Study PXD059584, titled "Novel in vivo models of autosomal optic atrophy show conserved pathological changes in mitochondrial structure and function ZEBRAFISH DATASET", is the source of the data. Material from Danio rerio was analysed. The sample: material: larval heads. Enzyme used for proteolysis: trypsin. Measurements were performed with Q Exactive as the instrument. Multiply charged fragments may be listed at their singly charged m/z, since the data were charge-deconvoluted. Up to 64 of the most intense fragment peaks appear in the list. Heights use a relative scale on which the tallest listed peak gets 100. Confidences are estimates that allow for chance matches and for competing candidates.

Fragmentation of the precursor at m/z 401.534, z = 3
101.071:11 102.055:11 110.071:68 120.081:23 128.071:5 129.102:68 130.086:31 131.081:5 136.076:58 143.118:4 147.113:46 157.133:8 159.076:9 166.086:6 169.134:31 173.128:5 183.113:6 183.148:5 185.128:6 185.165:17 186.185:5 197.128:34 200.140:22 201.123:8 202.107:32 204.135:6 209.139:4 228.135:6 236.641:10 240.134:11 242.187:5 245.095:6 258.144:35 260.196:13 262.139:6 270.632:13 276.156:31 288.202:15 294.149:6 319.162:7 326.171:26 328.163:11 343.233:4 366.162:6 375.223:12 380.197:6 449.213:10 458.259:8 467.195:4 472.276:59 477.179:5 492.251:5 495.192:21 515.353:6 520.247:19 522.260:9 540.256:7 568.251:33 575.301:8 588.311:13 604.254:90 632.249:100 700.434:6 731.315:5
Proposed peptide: PM[+15.9949]SYHVPVEK
Est. probability: 65%
Alternatives: P[+15.9949]MSYHVPVEK [35%]
Positional isomers that this scan does not fully resolve.
Protein's organism: Danio rerio
Precursor neutral mass: 1201.580 Da
Marked peaks for the first candidate:
- imm(E), 102.055
- imm(H), 110.071
- y1-H2O, 129.102
- y1-NH3, 130.086
- imm(Y), 136.076
- y1, 147.113
- int(VP-CO), 169.134
- int(VP), 197.128
- y4^2, 236.641
- b2, 245.095
- y2-H2O, 258.144
- y2, 276.156
- int(PVE), 326.171
- b6^2, 366.162
- y3, 375.223
- prec-CH4SO^3, 380.197
- a4, 467.195
- y4, 472.276
- b4-H2O, 477.179
- b4, 495.192
- b5-CH4SO, 568.251
- a5, 604.254
- b5, 632.249
- b6, 731.315